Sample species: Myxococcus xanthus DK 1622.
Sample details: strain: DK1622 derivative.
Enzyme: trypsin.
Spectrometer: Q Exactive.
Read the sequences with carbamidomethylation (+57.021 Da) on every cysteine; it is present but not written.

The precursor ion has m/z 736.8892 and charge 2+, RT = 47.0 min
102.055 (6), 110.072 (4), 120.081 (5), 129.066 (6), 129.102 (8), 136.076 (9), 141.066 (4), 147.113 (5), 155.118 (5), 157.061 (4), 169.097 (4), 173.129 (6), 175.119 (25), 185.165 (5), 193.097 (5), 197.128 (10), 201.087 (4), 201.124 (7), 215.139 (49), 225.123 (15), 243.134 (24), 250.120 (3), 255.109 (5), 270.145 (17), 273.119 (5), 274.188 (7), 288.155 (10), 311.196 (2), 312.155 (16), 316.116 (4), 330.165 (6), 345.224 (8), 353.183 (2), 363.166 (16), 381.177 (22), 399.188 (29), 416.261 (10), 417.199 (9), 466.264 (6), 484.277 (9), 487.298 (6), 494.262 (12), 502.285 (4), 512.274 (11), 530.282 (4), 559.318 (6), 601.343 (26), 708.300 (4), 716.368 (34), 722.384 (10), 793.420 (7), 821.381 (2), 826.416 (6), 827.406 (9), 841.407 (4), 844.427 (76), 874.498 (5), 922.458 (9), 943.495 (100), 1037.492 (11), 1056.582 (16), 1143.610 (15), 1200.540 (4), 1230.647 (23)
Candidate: ELSSIVQDNAAAVR
Confidence in the match: high
Lower-ranked matches: -
Modified residues: none; Molecular formula: C61H105N19O23; Precursor mass error: +0.5 ppm; Share of listed intensity explained: 72%; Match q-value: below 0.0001; Protein: Methyl-accepting chemotaxis protein (MXAN_6027, Q1CZL1); Residues: 457-470; Organism: Myxococcus xanthus; Neutral mass: 1471.764 Da; Order taken from the database: E1-L2
Identified fragments:
102.055 6 a1
110.072 4 ?
120.081 5 ?
129.066 6 ?
129.102 8 ?
136.076 9 ?
141.066 4 ?
147.113 5 ?
155.118 5 ?
157.061 4 ?
169.097 4 ?
173.129 6 int LS-CO
175.119 25 y1
185.165 5 ?
193.097 5 ?
197.128 10 ?
201.087 4 ?
201.124 7 int LS
215.139 49 a2
225.123 15 b2-H2O
243.134 24 b2
250.120 3 ?
255.109 5 ?
270.145 17 int LSS-H2O
273.119 5 ?
274.188 7 y2
288.155 10 int LSS
311.196 2 ?
312.155 16 b3-H2O
316.116 4 ?
330.165 6 b3
345.224 8 y3
353.183 2 ?
363.166 16 ?
381.177 22 ?
399.188 29 b4-H2O
416.261 10 y4
417.199 9 b4
466.264 6 ?
484.277 9 ?
487.298 6 y5
494.262 12 ?
502.285 4 a5
512.274 11 b5-H2O
530.282 4 b5
559.318 6 ?
601.343 26 y6
708.300 4 ?
716.368 34 y7
722.384 10 ?
793.420 7 ?
821.381 2 ?
826.416 6 y8-H2O
827.406 9 y8-NH3
841.407 4 ?
844.427 76 y8
874.498 5 ?
922.458 9 ?
943.495 100 y9
1037.492 11 ?
1056.582 16 y10
1143.610 15 y11
1200.540 4 ?
1230.647 23 y12
Another precursor seems to contribute: GTNYDEAYAEALR (2+), giving 273.12 -> b3, 559.32 -> y5, 722.38 -> y6, 793.42 -> y7, 922.46 -> y8, 1037.49 -> y9